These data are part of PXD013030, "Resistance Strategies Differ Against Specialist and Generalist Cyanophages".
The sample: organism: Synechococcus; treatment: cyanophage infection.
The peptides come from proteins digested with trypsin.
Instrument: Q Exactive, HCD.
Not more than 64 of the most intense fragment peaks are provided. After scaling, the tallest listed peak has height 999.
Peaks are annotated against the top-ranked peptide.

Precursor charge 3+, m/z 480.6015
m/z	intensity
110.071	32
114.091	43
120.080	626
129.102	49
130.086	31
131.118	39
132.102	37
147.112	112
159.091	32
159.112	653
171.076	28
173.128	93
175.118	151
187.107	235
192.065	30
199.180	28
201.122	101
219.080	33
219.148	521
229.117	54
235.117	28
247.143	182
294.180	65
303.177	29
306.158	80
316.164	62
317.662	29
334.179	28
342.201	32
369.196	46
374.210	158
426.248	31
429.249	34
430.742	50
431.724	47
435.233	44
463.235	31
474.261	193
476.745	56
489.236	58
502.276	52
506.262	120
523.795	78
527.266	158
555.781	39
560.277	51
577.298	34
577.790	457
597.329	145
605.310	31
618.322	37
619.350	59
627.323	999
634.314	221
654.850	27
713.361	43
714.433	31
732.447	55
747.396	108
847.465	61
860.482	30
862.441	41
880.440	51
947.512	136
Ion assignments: 110.071 immonium H, 120.080 immonium F, 159.112 internal VS-CO, 173.128 internal SL-CO, 175.118 y1, 187.107 internal VS, 201.122 internal SL, 219.148 a2, 247.143 b2, 317.662 y6++, 369.196 y3, 430.742 y8++, 474.261 y9++, 489.236 y4-NH3, 506.262 y4, 523.795 y10++, 577.298 y5, 597.329 y11++, 634.314 y6, 747.396 y7, 860.482 y8, 947.512 y9
Top candidate: FVFVSLLGAHGHR
ID confidence: confident
Molecular formula: C68H102N20O15 | Calculated mass: 1438.7834 Da | Mass error: -0.5 ppm | Matched intensity: 53% | Bonds covered: 10 of 12 | Neutral mass: 1438.783 Da